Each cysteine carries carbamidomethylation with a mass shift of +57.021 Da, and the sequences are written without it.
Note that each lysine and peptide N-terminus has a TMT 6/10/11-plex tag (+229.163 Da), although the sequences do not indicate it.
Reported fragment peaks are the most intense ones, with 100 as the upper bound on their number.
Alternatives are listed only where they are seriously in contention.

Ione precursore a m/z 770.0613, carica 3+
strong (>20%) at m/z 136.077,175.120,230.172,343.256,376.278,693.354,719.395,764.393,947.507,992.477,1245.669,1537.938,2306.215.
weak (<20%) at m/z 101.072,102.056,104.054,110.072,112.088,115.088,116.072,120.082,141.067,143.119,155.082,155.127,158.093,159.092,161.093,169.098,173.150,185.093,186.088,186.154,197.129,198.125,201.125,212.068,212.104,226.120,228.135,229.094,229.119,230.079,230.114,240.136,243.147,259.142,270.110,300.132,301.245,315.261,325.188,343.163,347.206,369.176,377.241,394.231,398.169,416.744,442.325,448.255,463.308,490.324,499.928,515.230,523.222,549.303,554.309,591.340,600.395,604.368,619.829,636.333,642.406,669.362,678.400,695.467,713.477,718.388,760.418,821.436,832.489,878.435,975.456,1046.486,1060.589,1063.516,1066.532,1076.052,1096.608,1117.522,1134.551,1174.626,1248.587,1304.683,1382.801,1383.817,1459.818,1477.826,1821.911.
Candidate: FLNDLDLNAANNAGSTTATR [near certain, 99%]
Mods: only the fixed ones | Molecular formula: C94[13C]4H159N28[15N]O35 | Bonds covered: 18 of 19 | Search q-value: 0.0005 | Measured neutral mass: 2307.162 Da
Peak labels: 175.120 -> y1, 347.206 -> y3, 448.255 -> y4, 549.303 -> y5, 636.333 -> y6, 693.354 -> y7, 764.393 -> y8, 878.435 -> y9, 992.477 -> y10, 1063.516 -> y11, 1134.551 -> y12, 1248.587 -> y13, 377.241 -> b1, 490.324 -> b2, 604.368 -> b3, 719.395 -> b4, 832.489 -> b5, 947.507 -> b6, 1060.589 -> b7, 1174.626 -> b8, 1245.669 -> b9, 158.093 -> y1-NH3, 259.142 -> y2-NH3, 975.456 -> y10-NH3, 1046.486 -> y11-NH3, 1117.522 -> y12-NH3, 186.088 -> NA internal, 201.125 -> DL-CO internal, 228.135 -> LN internal, 229.094 -> NN internal, 229.119 -> DL internal, 230.079 -> ND internal, 300.132 -> ANN internal, 343.163 -> LND internal, 112.088 -> imm R-NH3, 120.082 -> imm F, 230.172 -> cleaved tag

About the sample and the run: Organism(s): Cupriavidus necator H16. For digestion, trypsin was used. Mass spectrometer: Q Exactive. Fragment m/z values are singly charged equivalents where a charge could be assigned, and as recorded otherwise.